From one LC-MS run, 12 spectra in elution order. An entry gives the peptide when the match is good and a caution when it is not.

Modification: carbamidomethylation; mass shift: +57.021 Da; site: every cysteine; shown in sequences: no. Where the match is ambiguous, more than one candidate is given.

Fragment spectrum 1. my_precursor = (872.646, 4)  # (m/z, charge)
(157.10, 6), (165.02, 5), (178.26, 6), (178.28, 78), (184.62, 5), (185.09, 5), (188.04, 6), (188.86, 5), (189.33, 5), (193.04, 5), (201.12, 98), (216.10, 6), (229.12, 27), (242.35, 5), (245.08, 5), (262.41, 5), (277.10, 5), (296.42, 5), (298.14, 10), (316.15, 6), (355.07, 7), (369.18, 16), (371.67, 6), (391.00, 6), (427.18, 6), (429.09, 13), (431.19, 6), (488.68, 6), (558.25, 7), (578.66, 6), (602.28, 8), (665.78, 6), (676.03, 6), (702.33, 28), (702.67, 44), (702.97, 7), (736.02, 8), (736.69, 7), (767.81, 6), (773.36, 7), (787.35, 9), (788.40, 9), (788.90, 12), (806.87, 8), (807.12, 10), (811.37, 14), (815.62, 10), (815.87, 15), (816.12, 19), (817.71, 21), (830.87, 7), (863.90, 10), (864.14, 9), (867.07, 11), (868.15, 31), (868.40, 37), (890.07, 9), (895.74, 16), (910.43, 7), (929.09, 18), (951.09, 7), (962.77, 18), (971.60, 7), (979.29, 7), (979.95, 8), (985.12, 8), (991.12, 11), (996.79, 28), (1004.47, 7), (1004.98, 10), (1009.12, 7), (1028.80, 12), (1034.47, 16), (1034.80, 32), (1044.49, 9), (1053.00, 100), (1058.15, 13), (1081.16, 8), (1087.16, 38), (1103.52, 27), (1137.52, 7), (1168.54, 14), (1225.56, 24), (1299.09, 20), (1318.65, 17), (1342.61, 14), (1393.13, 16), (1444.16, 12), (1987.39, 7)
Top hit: DISANTTTSFDETPSTEDEKPKSEGAEEESKK
Match confidence: strong, 90%
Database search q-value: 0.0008 | Taxon: Saccharomyces cerevisiae | Residues whose order the peaks leave open: D1-I2, N5-T6, D11-E12, S15-T16, E17-D18, E19-K20, P21-G25, A26-K32
Peaks accounted for: y19²⁺ = 1053.00; a2 = 201.12; y19³⁺ 13C = 702.67; y30³⁺ = 1087.16; precursor-NH3⁴⁺ = 868.40; y28³⁺ 13C = 1034.80; precursor-H2O⁴⁺ = 868.15; y19³⁺ = 702.33; b2 = 229.12; y20²⁺ = 1103.52; y22²⁺ = 1225.56; y23²⁺ = 1299.09; y30⁴⁺ 13C2 = 816.12; y26³⁺ = 962.77; y25³⁺ = 929.09; y12 = 1318.65; b4-H2O = 369.18; y25²⁺ = 1393.13; y28³⁺ = 1034.47; y30⁴⁺ 13C = 815.87; y24²⁺ = 1342.61; y29³⁺ = 1058.15; y14²⁺ 13C = 788.90; b3-H2O = 298.14; y18²⁺ 13C = 1004.98; y30⁴⁺ = 815.62; y14²⁺ = 788.40; b8-NH3 = 787.35; b25³⁺ = 890.07; y19-NH3²⁺ = 1044.49; y20³⁺ = 736.02; b6 = 602.28; y18²⁺ = 1004.47; y16²⁺ = 910.43; PS-CO internal = 157.10; b3 = 316.15; NT internal = 216.10; PS internal = 185.09; DE internal = 245.08

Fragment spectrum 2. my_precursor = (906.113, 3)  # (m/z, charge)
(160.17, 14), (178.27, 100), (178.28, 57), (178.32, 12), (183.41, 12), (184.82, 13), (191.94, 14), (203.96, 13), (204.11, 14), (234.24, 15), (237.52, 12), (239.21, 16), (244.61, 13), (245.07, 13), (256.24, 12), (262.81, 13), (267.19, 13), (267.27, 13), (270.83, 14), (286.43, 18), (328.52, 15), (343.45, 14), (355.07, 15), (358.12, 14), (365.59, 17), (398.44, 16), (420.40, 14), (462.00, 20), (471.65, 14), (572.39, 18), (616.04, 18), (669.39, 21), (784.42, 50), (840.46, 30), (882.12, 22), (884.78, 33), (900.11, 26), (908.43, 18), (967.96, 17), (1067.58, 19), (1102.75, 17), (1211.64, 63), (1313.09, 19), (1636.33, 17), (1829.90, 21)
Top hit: KIGQEIDPNDM(ox)FTGSNIDTLNIHK
Match confidence: weak, 60%
Peaks accounted for: y11 = 1211.64; b7 = 784.42; precursor-CH4SO³⁺ = 884.78; y7 = 840.46; precursor-H2O³⁺ = 900.11; b6 = 669.39; y9 = 1067.58

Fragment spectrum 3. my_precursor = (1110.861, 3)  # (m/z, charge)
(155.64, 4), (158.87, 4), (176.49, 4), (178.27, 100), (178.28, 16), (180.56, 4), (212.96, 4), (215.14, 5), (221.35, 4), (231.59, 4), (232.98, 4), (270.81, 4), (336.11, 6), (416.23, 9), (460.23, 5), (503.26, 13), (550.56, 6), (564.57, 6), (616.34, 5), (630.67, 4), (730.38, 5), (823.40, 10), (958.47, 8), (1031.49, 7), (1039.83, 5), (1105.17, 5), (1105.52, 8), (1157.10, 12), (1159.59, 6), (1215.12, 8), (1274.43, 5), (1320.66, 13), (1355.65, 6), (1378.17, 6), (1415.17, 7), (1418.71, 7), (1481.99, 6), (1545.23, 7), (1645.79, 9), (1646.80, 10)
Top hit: IECSSNPDDPIRVTTPMGTTTVNNNISPSGR
Match confidence: strong, 90%
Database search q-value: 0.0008 | Taxon: Saccharomyces cerevisiae | Residues whose order the peaks leave open: I1-N6, P7-D9, P10-T15, P16-V22, P28-R31
Peaks accounted for: y5 = 503.26; y25²⁺ = 1320.66; y22²⁺ = 1157.10; y16 13C = 1646.80; y16²⁺ = 823.40; y4 = 416.23; y16 = 1645.79; y9 = 958.47; a2 = 215.14; y7 = 730.38; y6 = 616.34

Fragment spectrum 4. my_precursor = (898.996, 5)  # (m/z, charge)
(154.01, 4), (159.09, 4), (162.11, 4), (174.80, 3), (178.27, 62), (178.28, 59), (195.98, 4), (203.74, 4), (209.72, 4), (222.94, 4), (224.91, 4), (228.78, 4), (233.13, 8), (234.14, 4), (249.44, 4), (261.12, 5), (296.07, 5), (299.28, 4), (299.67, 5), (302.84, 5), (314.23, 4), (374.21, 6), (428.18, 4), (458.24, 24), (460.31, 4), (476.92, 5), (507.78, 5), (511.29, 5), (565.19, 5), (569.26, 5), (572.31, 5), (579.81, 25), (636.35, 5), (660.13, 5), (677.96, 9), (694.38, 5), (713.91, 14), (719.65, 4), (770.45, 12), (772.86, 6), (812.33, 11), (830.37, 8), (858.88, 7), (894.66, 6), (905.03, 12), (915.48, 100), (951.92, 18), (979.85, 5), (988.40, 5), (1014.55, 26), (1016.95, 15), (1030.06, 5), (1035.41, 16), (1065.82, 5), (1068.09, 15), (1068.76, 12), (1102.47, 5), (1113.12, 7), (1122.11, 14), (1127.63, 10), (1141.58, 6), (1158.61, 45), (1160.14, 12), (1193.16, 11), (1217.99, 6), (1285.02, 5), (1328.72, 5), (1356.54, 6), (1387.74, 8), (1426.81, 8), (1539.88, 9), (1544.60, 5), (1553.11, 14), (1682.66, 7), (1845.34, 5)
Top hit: VRSEKDSFSHNEQDGWEGDDDYDYNDPYIVPDDQILSK
Match confidence: strong, 90%
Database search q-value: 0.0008 | Taxon: Saccharomyces cerevisiae | Residues whose order the peaks leave open: V1-Q13, G18-D19, D20-D23, Y24-D26, P27-Y28, P31-Q34, S37-K38
Peaks accounted for: y8 = 915.48; y9 = 1014.55; y8²⁺ = 458.24; b16²⁺ = 951.92; b26³⁺ = 1035.41; b28³⁺ = 1122.11; y10 = 1127.63; b17³⁺ = 677.96; b14²⁺ = 830.37; y12 = 1387.74; b28²⁺ = 1682.66; b15²⁺ = 858.88; b23²⁺ = 1356.54; b13²⁺ = 772.86; PYI internal = 374.21; b19²⁺ = 1102.47; PDDQI internal = 569.26; y12²⁺ = 694.38; y9²⁺ = 507.78; y2 = 234.14; imm W = 159.09; y4 = 460.31

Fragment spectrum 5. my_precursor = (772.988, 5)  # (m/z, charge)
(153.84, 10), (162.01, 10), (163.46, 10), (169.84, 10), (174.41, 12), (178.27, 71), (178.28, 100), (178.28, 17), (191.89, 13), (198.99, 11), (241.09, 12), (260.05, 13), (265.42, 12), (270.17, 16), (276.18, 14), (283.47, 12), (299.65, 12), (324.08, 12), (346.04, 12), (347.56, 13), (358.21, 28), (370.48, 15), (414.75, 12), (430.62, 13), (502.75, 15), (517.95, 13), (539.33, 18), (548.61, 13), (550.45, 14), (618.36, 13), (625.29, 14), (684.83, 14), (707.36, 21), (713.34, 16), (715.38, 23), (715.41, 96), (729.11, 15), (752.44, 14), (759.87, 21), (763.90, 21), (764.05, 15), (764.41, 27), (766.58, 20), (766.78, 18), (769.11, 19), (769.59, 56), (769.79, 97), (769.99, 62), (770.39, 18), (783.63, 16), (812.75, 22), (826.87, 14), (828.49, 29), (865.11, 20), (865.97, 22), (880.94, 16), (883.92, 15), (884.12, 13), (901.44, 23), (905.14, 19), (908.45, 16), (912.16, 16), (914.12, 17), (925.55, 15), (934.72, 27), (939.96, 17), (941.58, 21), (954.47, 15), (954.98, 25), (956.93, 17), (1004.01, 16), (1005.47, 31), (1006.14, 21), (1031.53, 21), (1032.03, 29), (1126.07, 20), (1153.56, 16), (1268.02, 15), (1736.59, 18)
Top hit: QGLIHQGSGGSVM(ox)SASVEIVFHDPDHSMILPSGVLSR
Match confidence: strong, 90%
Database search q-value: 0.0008 | Taxon: Saccharomyces cerevisiae | Residues whose order the peaks leave open: Q1-V12, S14-I19, H22-M28, S32-R37
Peaks accounted for: precursor-NH3⁵⁺ 13C = 769.79; y7 = 715.41; precursor-NH3⁵⁺ 13C2 = 769.99; precursor-NH3⁵⁺ = 769.59; b11-NH3 = 1005.47; y8 = 828.49; y7²⁺ = 358.21; y17²⁺ 13C = 954.98; y9 = 941.58; y24³⁺ = 865.11; y25³⁺ = 914.12; y16²⁺ = 880.94; y18²⁺ = 1004.01; b11-H2O²⁺ = 502.75; y17²⁺ = 954.47; y6 = 618.36; y8²⁺ = 414.75

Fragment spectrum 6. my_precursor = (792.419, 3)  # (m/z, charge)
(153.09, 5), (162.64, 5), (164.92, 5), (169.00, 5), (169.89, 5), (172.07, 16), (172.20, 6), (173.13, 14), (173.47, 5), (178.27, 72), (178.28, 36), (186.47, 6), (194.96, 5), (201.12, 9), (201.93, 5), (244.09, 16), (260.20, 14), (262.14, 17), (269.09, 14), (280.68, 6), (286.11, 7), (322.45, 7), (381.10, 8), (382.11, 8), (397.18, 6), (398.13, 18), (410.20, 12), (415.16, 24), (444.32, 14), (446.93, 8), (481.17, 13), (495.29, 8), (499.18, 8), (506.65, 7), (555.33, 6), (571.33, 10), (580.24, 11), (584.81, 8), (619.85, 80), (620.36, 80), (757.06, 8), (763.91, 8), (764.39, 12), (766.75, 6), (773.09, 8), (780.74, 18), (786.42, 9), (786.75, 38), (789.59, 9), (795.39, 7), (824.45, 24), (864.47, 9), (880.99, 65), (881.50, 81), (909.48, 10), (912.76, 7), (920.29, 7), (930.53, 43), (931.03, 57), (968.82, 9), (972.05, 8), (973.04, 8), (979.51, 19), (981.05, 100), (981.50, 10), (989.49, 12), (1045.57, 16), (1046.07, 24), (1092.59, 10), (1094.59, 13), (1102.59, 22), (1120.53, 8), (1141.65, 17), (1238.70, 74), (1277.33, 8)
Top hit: GNNETVPNNVVPPKENLDALLK
Match confidence: strong, 90%
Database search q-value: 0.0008 | Taxon: Saccharomyces cerevisiae | Residues whose order the peaks leave open: G1-N2, P7-E15, N16-D18, A19-L20, L21-K22
Peaks accounted for: y18²⁺ = 981.05; y16²⁺ 13C = 881.50; y16²⁺ = 880.99; y17²⁺ 13C = 931.03; y17²⁺ = 930.53; precursor-NH3³⁺ = 786.75; y19²⁺ 13C = 1046.07; b4 = 415.16; y20²⁺ = 1102.59; b4-NH3 = 398.13; y19²⁺ = 1045.57; b2 = 172.07; y2 = 260.20; y4 = 444.32; b3-NH3 = 269.09; precursor-H2O³⁺ = 786.42; b5-NH3 = 499.18; b11-H2O = 1120.53; y18-H2O²⁺ = 972.05; b3 = 286.11; b15²⁺ = 795.39

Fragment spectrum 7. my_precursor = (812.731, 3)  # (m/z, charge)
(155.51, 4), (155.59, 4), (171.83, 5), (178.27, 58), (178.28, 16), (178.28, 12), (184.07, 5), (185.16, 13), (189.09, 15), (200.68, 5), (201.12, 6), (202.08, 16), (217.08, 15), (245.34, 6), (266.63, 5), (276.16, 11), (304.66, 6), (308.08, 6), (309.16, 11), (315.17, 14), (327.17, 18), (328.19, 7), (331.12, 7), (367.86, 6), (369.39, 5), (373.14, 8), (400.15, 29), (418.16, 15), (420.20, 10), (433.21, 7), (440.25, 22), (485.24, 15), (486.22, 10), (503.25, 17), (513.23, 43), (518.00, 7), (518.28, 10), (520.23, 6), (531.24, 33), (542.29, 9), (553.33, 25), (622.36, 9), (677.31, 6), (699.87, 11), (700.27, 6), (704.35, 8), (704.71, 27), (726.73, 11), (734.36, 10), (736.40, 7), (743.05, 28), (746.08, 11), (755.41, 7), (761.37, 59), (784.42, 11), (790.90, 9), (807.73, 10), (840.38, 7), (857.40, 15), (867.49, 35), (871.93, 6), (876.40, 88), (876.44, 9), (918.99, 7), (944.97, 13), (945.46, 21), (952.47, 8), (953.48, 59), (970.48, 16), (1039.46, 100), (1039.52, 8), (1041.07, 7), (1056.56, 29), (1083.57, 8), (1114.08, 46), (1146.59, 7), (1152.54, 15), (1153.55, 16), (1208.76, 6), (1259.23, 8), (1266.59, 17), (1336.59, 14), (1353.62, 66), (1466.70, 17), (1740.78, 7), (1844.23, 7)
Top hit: SENSLPTQLISNLYDGGEELEK
Match confidence: very strong, 99%
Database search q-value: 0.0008 | Taxon: Saccharomyces cerevisiae | Residues whose order the peaks leave open: S1-E2, P6-Q8, G17-E18, E19-L20, E21-K22
Peaks accounted for: y9 = 1039.46; y8 = 876.40; y12 = 1353.62; y7 = 761.37; y17²⁺ = 953.48; b5-H2O = 513.23; b5 = 531.24; b4-H2O = 400.15; PTQLI internal = 553.33; LPTQ internal = 440.25; y17-NH3²⁺ 13C = 945.46; PTQ internal = 327.17; a5 = 503.25; y11 = 1266.59; y13 = 1466.70; NS internal = 202.08; y10 13C = 1153.55; b9 = 970.48; b4 = 418.16; b8 = 857.40; b2 = 217.08; a2 = 189.09; y10 = 1152.54; NSL internal = 315.17; y12-NH3 = 1336.59; y17-NH3²⁺ = 944.97; PTQ-H2O internal = 309.16; y2 = 276.16; y4 = 518.28; b10 = 1083.57; y6 = 704.35; b9-H2O = 952.47; GGEE internal = 373.14; b3 = 331.12; b8-NH3 = 840.38; y12²⁺ = 677.31; y9²⁺ = 520.23; SL internal = 201.12; NS-H2O internal = 184.07

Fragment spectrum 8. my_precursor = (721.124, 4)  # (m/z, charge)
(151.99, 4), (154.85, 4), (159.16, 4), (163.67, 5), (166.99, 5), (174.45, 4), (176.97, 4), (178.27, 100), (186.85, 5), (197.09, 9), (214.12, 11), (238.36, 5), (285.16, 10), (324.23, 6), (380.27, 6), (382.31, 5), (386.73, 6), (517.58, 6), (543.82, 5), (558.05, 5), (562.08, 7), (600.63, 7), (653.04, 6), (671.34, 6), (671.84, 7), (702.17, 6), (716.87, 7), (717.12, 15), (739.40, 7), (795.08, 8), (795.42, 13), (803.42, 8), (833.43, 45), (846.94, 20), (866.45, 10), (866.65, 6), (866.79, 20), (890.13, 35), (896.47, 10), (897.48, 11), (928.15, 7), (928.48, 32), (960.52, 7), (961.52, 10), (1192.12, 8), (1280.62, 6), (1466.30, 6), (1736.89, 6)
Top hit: VNAVDSTFQKVSENFEAVFERLVPR
Match confidence: strong, 90%
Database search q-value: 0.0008 | Taxon: Saccharomyces cerevisiae | Residues whose order the peaks leave open: S6-Q9, E13-E16, A17-R25
Peaks accounted for: y21³⁺ = 833.43; y23³⁺ = 890.13; y14²⁺ = 846.94; y22³⁺ 13C = 866.79; precursor-NH3⁴⁺ 13C = 717.12; y20³⁺ 13C = 795.42; b2 = 214.12; y22³⁺ = 866.45; y15²⁺ = 896.47; b3 = 285.16; b2-NH3 = 197.09; y13²⁺ = 803.42; y20³⁺ = 795.08; y20²⁺ = 1192.12; y24³⁺ = 928.15; precursor-NH3⁴⁺ = 716.87; y16²⁺ = 960.52; y9²⁺ = 543.82

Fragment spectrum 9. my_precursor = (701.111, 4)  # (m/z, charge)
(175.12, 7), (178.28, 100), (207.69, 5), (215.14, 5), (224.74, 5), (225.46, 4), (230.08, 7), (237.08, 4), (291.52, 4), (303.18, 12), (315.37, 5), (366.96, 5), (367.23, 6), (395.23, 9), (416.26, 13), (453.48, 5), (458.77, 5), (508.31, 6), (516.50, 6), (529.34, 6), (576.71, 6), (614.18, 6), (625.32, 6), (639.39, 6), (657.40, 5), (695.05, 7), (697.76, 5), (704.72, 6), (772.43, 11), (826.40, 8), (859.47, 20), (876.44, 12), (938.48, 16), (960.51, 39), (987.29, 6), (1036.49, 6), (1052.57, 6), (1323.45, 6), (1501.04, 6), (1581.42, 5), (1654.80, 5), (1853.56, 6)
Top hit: EIGLLPEDALVNDFSDITSDQLLQR
Match confidence: strong, 90%
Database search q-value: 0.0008 | Taxon: Saccharomyces cerevisiae | Residues whose order the peaks leave open: E1-A9, L10-V11, N12-I17
Peaks accounted for: y8 = 960.51; y7 = 859.47; b9 = 938.48; y3 = 416.26; y2 = 303.18; y6 = 772.43; b4-H2O = 395.23; y14²⁺ = 826.40; y1 = 175.12; b5-H2O = 508.31; PEDALV internal = 625.32; y4 = 529.34; a2 = 215.14; y5 = 657.40

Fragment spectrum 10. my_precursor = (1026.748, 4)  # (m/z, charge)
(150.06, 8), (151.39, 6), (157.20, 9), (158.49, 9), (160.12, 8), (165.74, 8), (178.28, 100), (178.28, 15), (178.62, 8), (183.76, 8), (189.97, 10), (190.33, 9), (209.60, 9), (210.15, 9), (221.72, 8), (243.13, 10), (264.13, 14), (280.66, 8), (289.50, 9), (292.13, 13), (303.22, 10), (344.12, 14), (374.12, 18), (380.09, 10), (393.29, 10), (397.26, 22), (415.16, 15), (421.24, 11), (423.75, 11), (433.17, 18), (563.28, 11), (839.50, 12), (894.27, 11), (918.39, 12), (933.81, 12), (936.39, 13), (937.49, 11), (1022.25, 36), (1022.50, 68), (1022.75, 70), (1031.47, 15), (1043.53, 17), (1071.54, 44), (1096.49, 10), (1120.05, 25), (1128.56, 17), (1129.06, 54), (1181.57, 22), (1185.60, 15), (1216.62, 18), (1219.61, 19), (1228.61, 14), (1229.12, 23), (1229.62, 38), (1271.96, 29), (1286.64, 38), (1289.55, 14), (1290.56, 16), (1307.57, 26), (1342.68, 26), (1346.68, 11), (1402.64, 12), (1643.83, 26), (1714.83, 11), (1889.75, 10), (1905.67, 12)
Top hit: QYSAIDEEIEELIDSINGPDTKGQLEDFDSELIHLK
Match confidence: strong, 90%
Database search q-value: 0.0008 | Taxon: Saccharomyces cerevisiae | Residues whose order the peaks leave open: Q1-Y2, S3-I5, D6-E8, I9-E11, I13-D14, S15-I16, G18-K22, G23-E26, D27-D29, S30-I33, H34-K36
Peaks accounted for: precursor-NH3⁴⁺ 13C = 1022.75; precursor-NH3⁴⁺ = 1022.50; y19²⁺ = 1071.54; y22²⁺ 13C2 = 1229.62; precursor-H2O⁴⁺ = 1022.25; y14 = 1643.83; y24²⁺ = 1342.68; b11 = 1307.57; y20-NH3²⁺ = 1120.05; y22²⁺ 13C = 1229.12; y3 = 397.26; y22-H2O²⁺ = 1219.61; y10 = 1216.62; b4-NH3 = 433.17; DEE internal = 374.12; y20²⁺ = 1128.56; b11-H2O 13C = 1290.56; b9-H2O = 1031.47; a2 = 264.13; b11-H2O = 1289.55; y22²⁺ = 1228.61; b2 = 292.13; b8 = 936.39; y7 = 839.50; b8-H2O = 918.39; b12-H2O = 1402.64; b5 = 563.28; y8-NH3 = 937.49; EI internal = 243.13

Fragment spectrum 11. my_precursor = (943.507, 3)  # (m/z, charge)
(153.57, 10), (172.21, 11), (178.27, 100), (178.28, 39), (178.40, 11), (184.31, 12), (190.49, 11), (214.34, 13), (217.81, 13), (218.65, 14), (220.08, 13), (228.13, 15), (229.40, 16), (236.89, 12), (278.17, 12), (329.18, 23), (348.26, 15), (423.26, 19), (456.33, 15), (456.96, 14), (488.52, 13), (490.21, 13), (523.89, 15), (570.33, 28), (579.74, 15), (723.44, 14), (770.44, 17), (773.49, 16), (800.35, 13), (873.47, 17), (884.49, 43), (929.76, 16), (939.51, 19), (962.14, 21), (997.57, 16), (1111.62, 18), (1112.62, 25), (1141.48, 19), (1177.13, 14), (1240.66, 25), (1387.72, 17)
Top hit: LNTLVISLAATNETFENINSLFYLK
Match confidence: strong, 90%
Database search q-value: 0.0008 | Taxon: Saccharomyces cerevisiae | Residues whose order the peaks leave open: L1-N2, L4-T14, S20-L21, Y23-K25
Peaks accounted for: y7 = 884.49; y4 = 570.33; y10 = 1240.66; b3 = 329.18; y3 = 423.26; y9 = 1111.62; y11 = 1387.72; y6 = 770.44; y8 = 997.57; b2 = 228.13; b7-H2O = 723.44

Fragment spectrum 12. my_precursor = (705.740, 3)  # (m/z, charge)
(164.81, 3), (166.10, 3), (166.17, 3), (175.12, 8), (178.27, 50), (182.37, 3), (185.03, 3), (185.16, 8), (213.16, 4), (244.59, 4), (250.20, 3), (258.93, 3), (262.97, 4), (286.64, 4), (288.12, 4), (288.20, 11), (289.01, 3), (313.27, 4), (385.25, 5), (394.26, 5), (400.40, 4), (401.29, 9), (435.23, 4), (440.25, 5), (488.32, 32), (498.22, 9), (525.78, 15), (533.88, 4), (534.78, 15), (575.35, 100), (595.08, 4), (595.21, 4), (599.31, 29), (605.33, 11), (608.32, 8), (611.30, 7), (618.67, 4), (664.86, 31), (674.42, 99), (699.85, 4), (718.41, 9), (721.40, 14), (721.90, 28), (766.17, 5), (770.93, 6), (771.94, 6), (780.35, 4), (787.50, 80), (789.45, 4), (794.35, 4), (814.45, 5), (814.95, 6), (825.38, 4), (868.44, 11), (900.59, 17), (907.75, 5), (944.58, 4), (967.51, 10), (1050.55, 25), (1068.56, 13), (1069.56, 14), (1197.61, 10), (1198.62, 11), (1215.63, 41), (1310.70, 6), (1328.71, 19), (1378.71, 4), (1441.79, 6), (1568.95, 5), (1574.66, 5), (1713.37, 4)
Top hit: (pyro)-QVSEALKEVTFILVSSLLR
Match confidence: very strong, 99%
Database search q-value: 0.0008 | Taxon: Saccharomyces cerevisiae | Residues whose order the peaks leave open: Q1-A5, K7-E8
Peaks accounted for: y5 = 575.35; y6 = 674.42; y7 = 787.50; b11 = 1215.63; y4 = 488.32; b12²⁺ = 664.86; b11-H2O²⁺ = 599.31; b10-H2O = 1050.55; b12 = 1328.71; y8 = 900.59; b10-H2O²⁺ = 525.78; b10²⁺ = 534.78; b13²⁺ = 721.40; b10 13C = 1069.56; b10 = 1068.56; b8 = 868.44; y2 = 288.20; b11-H2O 13C = 1198.62; b9 = 967.51; b11-H2O = 1197.61; y3 = 401.29; b5 = 498.22; y1 = 175.12; b11²⁺ = 608.32; LV-CO internal = 185.16; b6 = 611.30; b13 = 1441.79; b15²⁺ 13C = 814.95; b12-H2O = 1310.70; b14²⁺ = 770.93; y7²⁺ = 394.26; b15²⁺ = 814.45; y7-H2O²⁺ = 385.25; LV internal = 213.16; SEA internal = 288.12

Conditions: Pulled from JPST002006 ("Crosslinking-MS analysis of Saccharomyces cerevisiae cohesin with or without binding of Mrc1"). The sample originates from Saccharomyces cerevisiae. The sample: material: purified proteins (cohesin, Tof1-Csm3, Chl1); treatment: with Mrc1; extract: size exclusion chromatography crosslink enrichment; fraction: SEC fraction 7. Proteins were digested with trypsin. The measurements were made on Orbitrap Fusion Lumos.